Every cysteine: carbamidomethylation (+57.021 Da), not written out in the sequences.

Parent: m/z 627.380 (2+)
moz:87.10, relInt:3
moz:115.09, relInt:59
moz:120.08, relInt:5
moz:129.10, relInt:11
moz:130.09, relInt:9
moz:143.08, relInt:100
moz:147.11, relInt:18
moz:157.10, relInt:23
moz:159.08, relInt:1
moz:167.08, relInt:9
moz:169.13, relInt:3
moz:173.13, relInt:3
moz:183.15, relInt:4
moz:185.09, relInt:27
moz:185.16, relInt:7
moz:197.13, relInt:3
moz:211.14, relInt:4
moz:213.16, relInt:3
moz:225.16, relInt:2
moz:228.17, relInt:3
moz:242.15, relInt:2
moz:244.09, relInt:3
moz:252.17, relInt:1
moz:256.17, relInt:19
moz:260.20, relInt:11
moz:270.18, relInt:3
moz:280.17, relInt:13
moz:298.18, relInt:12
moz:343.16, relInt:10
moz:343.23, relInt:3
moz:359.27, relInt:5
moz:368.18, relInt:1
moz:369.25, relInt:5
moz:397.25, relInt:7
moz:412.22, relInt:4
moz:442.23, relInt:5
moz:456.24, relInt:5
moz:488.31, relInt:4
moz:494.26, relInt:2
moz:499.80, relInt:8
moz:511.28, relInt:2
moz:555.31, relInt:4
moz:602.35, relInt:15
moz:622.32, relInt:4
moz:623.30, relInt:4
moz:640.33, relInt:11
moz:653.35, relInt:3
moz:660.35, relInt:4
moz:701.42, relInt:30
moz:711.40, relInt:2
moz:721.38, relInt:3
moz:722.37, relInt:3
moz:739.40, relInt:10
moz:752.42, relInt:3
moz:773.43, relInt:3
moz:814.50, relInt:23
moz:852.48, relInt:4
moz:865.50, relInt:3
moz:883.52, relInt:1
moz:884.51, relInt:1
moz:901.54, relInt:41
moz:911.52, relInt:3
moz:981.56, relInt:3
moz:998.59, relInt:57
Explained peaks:
b1+ 143.08
a1+ 115.09
y9+ 998.59
y8+ 901.54
y6+ 701.42
PS internal 185.09
PS-CO internal 157.10
y7+ 814.50
b2+ 256.17
y1+ 147.11
y5+ 602.35
LPS-H2O internal 280.17
LPS internal 298.18
y2+ 260.20
PSIVNE internal 640.33
y1-H2O+ 129.10
VNE internal 343.16
PS-H2O internal 167.08
y1-NH3+ 130.09
y9++ 499.80
IV-CO internal 185.16
PSIV internal 397.25
VNEV internal 442.23
y3+ 359.27
IVNE internal 456.24
y4+ 488.31
LP internal 211.14
LP-CO internal 183.15
NE internal 244.09
IV internal 213.16
a2+ 228.17
y9-NH3+ 981.56
y8-H2O+ 883.52
y8-NH3+ 884.51
Peptide matches: {"(carb)-VLPSIVNEVLK": "99%"}
Mods: carbamylation on the N-terminus
Monoisotopic mass: 1252.7391 Da
Share of listed intensity explained: 86%
Cleavages seen: 10 of 10
Order not shown by the fragments: none

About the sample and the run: The sample is from Homo sapiens. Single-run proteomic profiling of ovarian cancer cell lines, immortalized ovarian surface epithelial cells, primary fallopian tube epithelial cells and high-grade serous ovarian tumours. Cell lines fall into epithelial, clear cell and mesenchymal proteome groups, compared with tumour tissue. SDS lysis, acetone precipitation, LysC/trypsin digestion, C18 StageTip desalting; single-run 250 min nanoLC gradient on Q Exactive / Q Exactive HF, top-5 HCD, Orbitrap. The digest was prepared with trypsin. Fragmentation was done with HCD.